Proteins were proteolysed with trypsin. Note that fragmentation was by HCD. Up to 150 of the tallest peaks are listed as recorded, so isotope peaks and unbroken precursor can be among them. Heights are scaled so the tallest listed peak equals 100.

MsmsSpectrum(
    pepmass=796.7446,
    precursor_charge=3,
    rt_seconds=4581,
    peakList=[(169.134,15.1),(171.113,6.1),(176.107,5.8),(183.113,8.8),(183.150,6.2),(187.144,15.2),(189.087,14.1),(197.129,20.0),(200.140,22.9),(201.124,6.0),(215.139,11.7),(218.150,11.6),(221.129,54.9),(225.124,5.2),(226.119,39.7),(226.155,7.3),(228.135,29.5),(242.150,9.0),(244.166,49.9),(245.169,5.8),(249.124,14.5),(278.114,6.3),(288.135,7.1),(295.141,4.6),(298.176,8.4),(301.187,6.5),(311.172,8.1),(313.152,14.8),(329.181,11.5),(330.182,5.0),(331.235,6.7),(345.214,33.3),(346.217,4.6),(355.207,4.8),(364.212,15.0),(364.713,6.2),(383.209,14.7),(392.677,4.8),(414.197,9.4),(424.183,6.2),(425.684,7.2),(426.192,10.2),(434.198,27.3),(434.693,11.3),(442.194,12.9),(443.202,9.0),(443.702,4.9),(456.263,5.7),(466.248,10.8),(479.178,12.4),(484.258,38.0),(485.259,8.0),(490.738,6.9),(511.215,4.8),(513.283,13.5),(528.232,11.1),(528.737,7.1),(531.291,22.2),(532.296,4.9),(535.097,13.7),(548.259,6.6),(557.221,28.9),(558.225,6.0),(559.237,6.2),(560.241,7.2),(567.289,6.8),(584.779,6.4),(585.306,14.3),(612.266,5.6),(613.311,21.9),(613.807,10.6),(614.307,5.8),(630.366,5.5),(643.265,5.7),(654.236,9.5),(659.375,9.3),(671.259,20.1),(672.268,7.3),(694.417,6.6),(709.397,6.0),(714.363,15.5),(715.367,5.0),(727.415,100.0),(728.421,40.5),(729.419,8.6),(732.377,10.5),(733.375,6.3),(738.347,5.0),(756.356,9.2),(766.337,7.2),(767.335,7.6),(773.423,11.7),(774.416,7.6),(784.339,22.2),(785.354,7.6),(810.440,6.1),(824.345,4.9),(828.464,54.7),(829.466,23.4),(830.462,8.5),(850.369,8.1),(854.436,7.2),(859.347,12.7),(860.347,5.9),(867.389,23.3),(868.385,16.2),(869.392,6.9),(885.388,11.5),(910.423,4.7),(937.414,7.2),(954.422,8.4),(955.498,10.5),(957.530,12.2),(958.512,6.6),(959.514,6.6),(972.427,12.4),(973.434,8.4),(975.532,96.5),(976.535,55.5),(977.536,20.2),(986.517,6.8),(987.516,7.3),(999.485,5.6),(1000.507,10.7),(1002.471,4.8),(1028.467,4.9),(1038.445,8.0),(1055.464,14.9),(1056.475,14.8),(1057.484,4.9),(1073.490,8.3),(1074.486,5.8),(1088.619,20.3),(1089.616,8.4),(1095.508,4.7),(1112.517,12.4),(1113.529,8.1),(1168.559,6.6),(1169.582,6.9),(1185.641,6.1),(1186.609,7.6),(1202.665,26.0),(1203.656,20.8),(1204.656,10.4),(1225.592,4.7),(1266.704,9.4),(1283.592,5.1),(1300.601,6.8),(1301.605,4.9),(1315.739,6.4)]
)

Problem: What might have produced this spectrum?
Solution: TSPQSEDNLTLNIFTPVWTPK
Match probability: 0.99

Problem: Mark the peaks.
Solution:
mz,ion
189.087,b2
226.155,y2-H2O
244.166,y2
245.169,y2+i
295.141,int. SPQ-H2O
298.176,int. TPV
311.172,int. NLT-H2O
313.152,int. SPQ
329.181,int. NLT
330.182,int. NLT+i
345.214,y3
346.217,y3+i
355.207,y6-H2O²⁺
364.212,y6²⁺
364.713,y6²⁺+i
383.209,int. PVW
414.197,b4
442.194,int. PQSE
484.258,int. TPVW
485.259,int. TPVW+i
513.283,y4-H2O
531.291,y4
532.296,y4+i
557.221,int. PQSED
558.225,int. PQSED+i
612.266,b6-H2O
630.366,y5
709.397,y6-H2O
727.415,y6
728.421,y6+i
729.419,y6+2i
810.440,y7-H2O
828.464,y7
829.466,y7+i
830.462,y7+2i
859.347,b8
860.347,b8+i
954.422,b9-H2O
957.530,y8-H2O
958.512,y8-NH3
959.514,y8-NH3+i
972.427,b9
973.434,b9+i
975.532,y8
976.535,y8+i
977.536,y8+2i
1055.464,b10-H2O
1056.475,b10-H2O+i
1057.484,b10-H2O+2i
1073.490,b10
1074.486,b10+i
1088.619,y9
1089.616,y9+i
1168.559,b11-H2O
1185.641,y10-NH3
1202.665,y10
1283.592,b12-NH3
1300.601,b12
1301.605,b12+i
1315.739,y11

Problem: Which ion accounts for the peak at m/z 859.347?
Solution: m/z 859.347 is b8: the first 8 residues (TSPQSEDN), charge 1+.

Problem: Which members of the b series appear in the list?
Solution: b2, b4, b8, b9, b10 and b12.

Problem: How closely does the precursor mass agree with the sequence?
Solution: From the calculated m/z, 796.7409, an error of +4.6 ppm follows.